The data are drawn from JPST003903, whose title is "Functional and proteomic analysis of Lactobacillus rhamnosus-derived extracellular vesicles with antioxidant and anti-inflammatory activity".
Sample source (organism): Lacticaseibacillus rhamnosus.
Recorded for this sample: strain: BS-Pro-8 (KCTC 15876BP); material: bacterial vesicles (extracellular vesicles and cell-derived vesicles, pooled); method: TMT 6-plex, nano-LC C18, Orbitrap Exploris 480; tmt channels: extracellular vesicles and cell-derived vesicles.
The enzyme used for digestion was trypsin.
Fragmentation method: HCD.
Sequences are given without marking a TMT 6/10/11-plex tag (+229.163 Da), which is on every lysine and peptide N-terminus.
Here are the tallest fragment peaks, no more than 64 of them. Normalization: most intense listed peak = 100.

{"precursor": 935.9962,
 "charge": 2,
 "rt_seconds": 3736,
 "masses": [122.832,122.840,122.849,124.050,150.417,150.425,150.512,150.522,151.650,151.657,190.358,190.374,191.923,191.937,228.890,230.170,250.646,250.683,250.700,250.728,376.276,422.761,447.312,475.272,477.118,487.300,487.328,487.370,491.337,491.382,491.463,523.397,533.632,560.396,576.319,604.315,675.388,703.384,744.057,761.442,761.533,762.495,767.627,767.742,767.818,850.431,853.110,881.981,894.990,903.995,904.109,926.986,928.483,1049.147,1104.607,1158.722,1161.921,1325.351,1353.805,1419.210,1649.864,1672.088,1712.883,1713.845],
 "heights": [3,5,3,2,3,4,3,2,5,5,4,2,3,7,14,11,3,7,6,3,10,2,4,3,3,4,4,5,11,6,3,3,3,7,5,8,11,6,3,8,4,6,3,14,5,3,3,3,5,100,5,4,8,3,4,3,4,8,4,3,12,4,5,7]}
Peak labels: y1 +K = 376.276, y2 +A = 447.312, y3 +L = 560.396, y5 +TT = 762.495, b3 +STG = 475.272, b4 +E = 604.315, b5 +V = 703.384, y9-CH4SO = 1104.607, a4 = 576.319, a5 = 675.388, precursor-CH4SO²⁺ = 903.995, precursor-H2O²⁺ = 926.986, tag ion = 230.170
ID: STGEVM[Oxidation]GSDTTLAK
Assignment confidence: 0.90
Modifications: oxidation on M6 | Theoretical neutral mass: 1869.9759 Da | Matched intensity: 42% | Backbone bonds with an ion: 7 of 13 | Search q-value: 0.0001